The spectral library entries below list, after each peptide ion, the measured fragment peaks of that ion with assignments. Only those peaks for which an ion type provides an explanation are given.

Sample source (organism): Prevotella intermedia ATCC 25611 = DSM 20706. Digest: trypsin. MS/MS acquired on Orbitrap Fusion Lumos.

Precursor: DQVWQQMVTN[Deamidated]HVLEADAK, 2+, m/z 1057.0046
> 129.102/168 y1-H2O+
> 130.086/63 y1-NH3+
> 147.113/119 y1+
> 159.092/100 W immonium
> 200.139/55 y2-H2O+
> 201.124/72 y2-NH3+
> 218.150/216 y2+
> 227.067/60 b2-NH3+
> 244.093/999 b2+
> 286.156/82 int(VW)
> 315.146/148 int(WQ)
> 333.177/62 y3+
> 343.162/536 b3+
> 404.215/117 y4+
> 443.204/88 int(WQQ)
> 453.210/66 int(VTN[Deamidated]H)
> 529.242/165 b4+
> 533.258/106 y5+
> 646.341/201 y6+
> 745.412/94 y7+
> 784.381/71 y14-NH3++
> 785.361/103 b6+
> 882.468/182 y8+
> 916.400/61 b7+
> 997.496/120 y9+
> 1098.544/267 y10+
> 1197.612/202 y11+
> 1328.654/250 y12+
> 1438.693/61 y13-H2O+
> 1439.686/188 y13-NH3+
> 1456.709/138 y13+
> 1567.748/110 y14-NH3+
> 1584.772/96 y14+
> 1770.859/98 y15+
Certainty: 99%

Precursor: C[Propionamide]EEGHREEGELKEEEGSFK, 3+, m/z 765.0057
> 129.102/585 y1-H2O+
> 130.086/179 y1-NH3+
> 147.058/201 a1+
> 147.112/422 y1+
> 276.101/230 a2+
> 294.181/284 y2+
> 304.095/256 b2+
> 438.233/271 y4+
> 533.773/239 y9++
> 567.276/213 y5+
> 614.237/442 b10++
> 614.739/535 b10++ M+1
> 670.780/215 b11++
> 734.825/323 b12++
> 759.000/499 prec-H2O+++
> 759.332/999 prec-NH3+++
> 807.350/209 y7-H2O+
> 825.361/801 y7+
> 902.427/175 y15++
> 902.923/255 y15++ M+1
> 930.937/304 y16++
> 931.441/492 y16++ M+1
> 953.456/400 y8+
> 986.950/193 y17-NH3++
> 991.417/195 b17-H2O++
> 995.457/453 y17++
> 995.961/611 y17++ M+1
> 1000.420/253 b17++
> 1059.975/432 y18++
> 1066.545/272 y9+
> 1073.948/173 b18++
> 1227.466/481 b10+
> 1340.550/268 b11+
Certainty: 90%

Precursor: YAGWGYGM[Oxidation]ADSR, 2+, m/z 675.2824
> 136.075/582 Y immonium
> 159.092/409 W immonium
> 175.119/67 y1+
> 207.113/475 a2+
> 216.113/302 int(GW-CO)
> 235.108/360 b2+
> 244.108/234 int(GW)
> 262.151/568 y2+
> 292.129/340 b3+
> 301.129/91 int(GWG)
> 372.168/79 int(AGWG)
> 377.178/71 y3+
> 448.215/110 y4+
> 507.235/71 a5+
> 535.230/110 b5+
> 588.275/238 y6-CH4SO+
> 595.253/64 y5+
> 652.272/455 y6+
> 751.337/203 y7-CH4SO+
> 808.359/853 y8-CH4SO+
> 815.335/258 y7+
> 872.357/999 y8+
> 994.438/124 y9-CH4SO+
> 1051.460/428 y10-CH4SO+
> 1058.436/147 y9+
> 1115.458/396 y10+
> 1122.497/84 y11-CH4SO+
> 1186.491/75 y11+
Certainty: 99%

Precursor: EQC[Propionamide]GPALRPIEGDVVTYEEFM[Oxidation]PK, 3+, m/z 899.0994
> 129.102/429 y1-H2O+
> 136.076/643 Y immonium
> 147.113/283 y1+
> 240.098/504 b2-H2O+
> 244.166/871 y2+
> 258.108/337 b2+
> 327.203/436 y3-CH4SO+
> 391.202/319 y3+
> 512.236/272 int(PIEGD)
> 538.269/316 y4+
> 667.311/279 y5+
> 732.359/290 y6-CH4SO+
> 796.357/622 y6+
> 895.420/372 y7-CH4SO+
> 908.442/283 b8-H2O+
> 959.419/342 y7+
> 996.470/613 y8-CH4SO+
> 1060.467/999 y8+
> 1095.533/316 y9-CH4SO+
> 1100.570/553 y20-CH4SO++
> 1132.568/362 y20++
> 1159.536/340 y9+
> 1187.590/287 y21-CH4SO++
> 1219.596/276 y21++
> 1419.669/964 b13-H2O+
> 1437.677/288 b13+
Certainty: 90%

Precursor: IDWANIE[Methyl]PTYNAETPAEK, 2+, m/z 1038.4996
> 136.076/83 Y immonium
> 159.092/555 W immonium
> 186.087/102 int(AN)
> 228.134/95 int(NI)
> 258.124/89 int(WA)
> 298.140/106 int(PAE)
> 299.172/112 int(ANI)
> 302.114/157 int(DW)
> 372.168/184 int(WAN)
> 373.151/141 int(DWA)
> 415.198/202 b3+
> 444.246/688 y4+
> 486.235/128 b4+
> 487.194/148 int(DWAN)
> 545.294/315 y5+
> 547.252/82 int(PTYNA)
> 583.252/193 b5-NH3+
> 600.278/294 b5+
> 674.336/102 y6+
> 676.294/99 int(PTYNAE)
> 713.362/151 b6+
> 745.373/122 y7+
> 859.416/130 y8+
> 1022.479/86 y9+
> 1202.568/110 y11-H2O+
> 1220.578/999 y11+
> 1345.624/96 y12-H2O+
> 1363.635/442 y12+
> 1476.719/90 y13+
> 1590.759/82 y14+
Certainty: 90%